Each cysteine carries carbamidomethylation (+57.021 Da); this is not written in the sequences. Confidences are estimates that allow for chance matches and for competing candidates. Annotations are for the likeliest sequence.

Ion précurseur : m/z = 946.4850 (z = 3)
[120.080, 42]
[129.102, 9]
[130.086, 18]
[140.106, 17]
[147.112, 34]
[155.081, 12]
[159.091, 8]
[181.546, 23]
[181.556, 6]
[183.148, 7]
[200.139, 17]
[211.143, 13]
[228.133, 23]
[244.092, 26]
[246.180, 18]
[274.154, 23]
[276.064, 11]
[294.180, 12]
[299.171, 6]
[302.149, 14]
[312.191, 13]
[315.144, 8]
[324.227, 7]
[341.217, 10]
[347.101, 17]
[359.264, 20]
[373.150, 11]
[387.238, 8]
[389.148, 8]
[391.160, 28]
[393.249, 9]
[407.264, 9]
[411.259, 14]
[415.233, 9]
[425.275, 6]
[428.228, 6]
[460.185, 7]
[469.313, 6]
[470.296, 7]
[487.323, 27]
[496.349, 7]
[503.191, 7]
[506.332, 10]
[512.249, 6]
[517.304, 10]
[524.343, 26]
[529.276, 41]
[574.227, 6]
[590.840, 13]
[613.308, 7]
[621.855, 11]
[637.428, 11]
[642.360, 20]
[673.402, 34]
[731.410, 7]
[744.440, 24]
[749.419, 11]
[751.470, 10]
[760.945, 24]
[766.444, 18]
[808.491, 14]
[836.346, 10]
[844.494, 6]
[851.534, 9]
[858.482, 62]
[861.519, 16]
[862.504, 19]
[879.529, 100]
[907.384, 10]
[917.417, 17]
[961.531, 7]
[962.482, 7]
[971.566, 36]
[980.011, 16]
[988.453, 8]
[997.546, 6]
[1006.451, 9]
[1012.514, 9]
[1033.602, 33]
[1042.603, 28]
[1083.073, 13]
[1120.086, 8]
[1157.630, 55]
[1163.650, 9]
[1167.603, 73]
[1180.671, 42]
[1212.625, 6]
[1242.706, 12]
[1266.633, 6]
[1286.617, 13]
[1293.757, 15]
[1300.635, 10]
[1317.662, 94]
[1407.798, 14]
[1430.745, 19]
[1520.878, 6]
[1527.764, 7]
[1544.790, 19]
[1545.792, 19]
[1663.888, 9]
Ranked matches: not identified

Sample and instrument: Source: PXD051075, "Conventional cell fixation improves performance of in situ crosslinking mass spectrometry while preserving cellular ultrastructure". Species listed for the study: Escherichia coli and Homo sapiens. Recorded for this sample: strain: A549; material: cells; treatment: no fixation; dose: 1 mM labeling reagent; time: 30 min labeling; medium: Ham's F-12K with 10% FBS. Cleaved with trypsin. Spectra from Orbitrap Eclipse, fragmentation method HCD.